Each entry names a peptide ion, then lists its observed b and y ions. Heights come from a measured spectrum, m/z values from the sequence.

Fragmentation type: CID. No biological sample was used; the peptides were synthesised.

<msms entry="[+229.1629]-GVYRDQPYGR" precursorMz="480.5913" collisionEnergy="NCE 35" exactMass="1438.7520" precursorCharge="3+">
<mz_values>175.119 198.106 232.140 246.632 287.192 353.216 386.260 395.204 410.729 446.225 474.759 492.257 523.285 527.757 549.323 577.291 604.817 620.315 633.327 735.342 820.451</mz_values>
<intensity_values>5 1 4 3 2 14 18 8 100 3 5 39 5 3 17 3 24 29 43 8 2</intensity_values>
<label>"y1" "y3^2+" "y2" "y4^2+" "b1" "b4^2+" "b2" "y3" "b5^2+" "y7^2+" "b6^2+" "y4" "b7^2+" "y8^2+" "b3" "y9^2+" "b8^2+" "y5" "b9^2+" "y6" "b5"</label>
</msms>

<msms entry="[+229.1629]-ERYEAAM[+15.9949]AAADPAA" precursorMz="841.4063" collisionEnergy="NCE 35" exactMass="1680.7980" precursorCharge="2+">
<mz_values>258.145 584.287 619.805 655.324 712.838 761.364 796.882 807.420 1309.641 1424.668</mz_values>
<intensity_values>1 1 2 3 100 2 6 1 1 3</intensity_values>
<label>"y3" "b8^2+" "b9^2+" "b10^2+" "b11^2+" "b12^2+" "b13^2+" "b4" "b10" "b11"</label>
</msms>

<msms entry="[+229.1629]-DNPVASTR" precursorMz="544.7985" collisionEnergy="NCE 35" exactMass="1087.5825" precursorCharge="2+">
<mz_values>175.119 276.167 345.197 363.199 434.236 459.240 533.304 556.293 630.357 655.361 726.398 744.400 813.430 914.478</mz_values>
<intensity_values>24 6 79 29 12 71 6 12 59 56 85 100 26 21</intensity_values>
<label>"y1" "y2" "b1" "y3" "y4" "b2" "y5" "b3" "y6" "b4" "b5" "y7" "b6" "b7"</label>
</msms>

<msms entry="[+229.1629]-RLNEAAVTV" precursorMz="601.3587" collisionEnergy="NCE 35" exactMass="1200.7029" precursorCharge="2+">
<mz_values>219.134 371.724 386.271 407.243 442.761 492.295 499.355 542.819 613.398 742.441 813.478 884.515 983.584 1084.631</mz_values>
<intensity_values>8 13 2 13 61 100 1 85 1 4 5 25 29 2</intensity_values>
<label>"y2" "b4^2+" "b1" "b5^2+" "b6^2+" "b7^2+" "b2" "b8^2+" "b3" "b4" "b5" "b6" "b7" "b8"</label>
</msms>

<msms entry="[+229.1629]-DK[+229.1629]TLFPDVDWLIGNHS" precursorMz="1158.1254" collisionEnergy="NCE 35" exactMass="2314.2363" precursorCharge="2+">
<mz_values>345.197 357.152 414.173 527.257 626.801 640.341 687.905 700.336 702.455 745.419 756.878 803.503 807.402 826.421 838.458 895.000 916.587 941.448 951.542 980.053 986.031 1037.075 1040.516 1063.655 1105.604 1252.596 1275.735 1374.803 1399.664 1489.830 1512.748 1613.796 1675.910 1788.994 1902.078 1959.099 1971.054</mz_values>
<intensity_values>12 2 9 17 1 14 11 13 10 36 3 12 8 57 30 68 35 15 32 21 48 34 40 93 94 37 68 15 14 100 4 7 16 23 32 4 8</intensity_values>
<label>"b1" "y3" "y4" "y5" "y11^2+" "y6" "b8^2+" "y12^2+" "b2" "b9^2+" "y13^2+" "b3" "y14^2+" "y7" "b10^2+" "b11^2+" "b4" "y8" "b12^2+" "b13^2+" "y15^2+" "b14^2+" "y9" "b5" "b15^2+" "y11" "b7" "b8" "y12" "b9" "y13" "y14" "b10" "b11" "b12" "b13" "y15"</label>
</msms>

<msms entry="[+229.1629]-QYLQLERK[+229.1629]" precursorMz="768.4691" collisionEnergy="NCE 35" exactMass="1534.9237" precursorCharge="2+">
<mz_values>358.229 376.276 508.327 521.292 532.377 580.835 589.858 634.376 661.419 762.435 774.503 875.519 902.562 1004.561 1015.646 1160.662 1178.709</mz_values>
<intensity_values>46 80 2 39 93 31 80 43 18 37 13 23 30 91 40 44 100</intensity_values>
<label>"b1" "y1" "y6^2+" "b2" "y2" "b7^2+" "y7^2+" "b3" "y3" "b4" "y4" "b5" "y5" "b6" "y6" "b7" "y7"</label>
</msms>

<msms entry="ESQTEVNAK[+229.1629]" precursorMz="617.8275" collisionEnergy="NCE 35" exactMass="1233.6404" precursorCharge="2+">
<mz_values>330.716 345.140 376.276 446.188 447.313 509.790 553.306 561.356 575.231 660.424 674.299 788.342 789.467 859.379 890.514 1105.605</mz_values>
<intensity_values>4 1 55 16 33 23 12 100 27 78 16 6 21 20 21 11</intensity_values>
<label>"y4^2+" "b3" "y1" "b4" "y2" "y7^2+" "y8^2+" "y3" "b5" "y4" "b6" "b7" "y5" "b8" "y6" "y8"</label>
</msms>

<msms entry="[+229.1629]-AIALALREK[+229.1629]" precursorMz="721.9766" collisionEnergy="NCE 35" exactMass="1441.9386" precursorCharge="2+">
<mz_values>301.207 376.276 387.755 414.291 423.274 469.821 479.816 485.328 505.318 515.335 534.342 571.877 598.413 661.419 669.450 774.503 782.534 845.541 938.635 958.625 1029.662 1067.677 1142.746</mz_values>
<intensity_values>59 57 3 57 2 16 7 63 39 7 20 7 56 20 50 31 25 57 26 54 100 42 66</intensity_values>
<label>"b1" "y1" "y4^2+" "b2" "y5^2+" "b7^2+" "y6^2+" "b3" "y2" "y7^2+" "b8^2+" "y8^2+" "b4" "y3" "b5" "y4" "b6" "y5" "b7" "y6" "y7" "b8" "y8"</label>
</msms>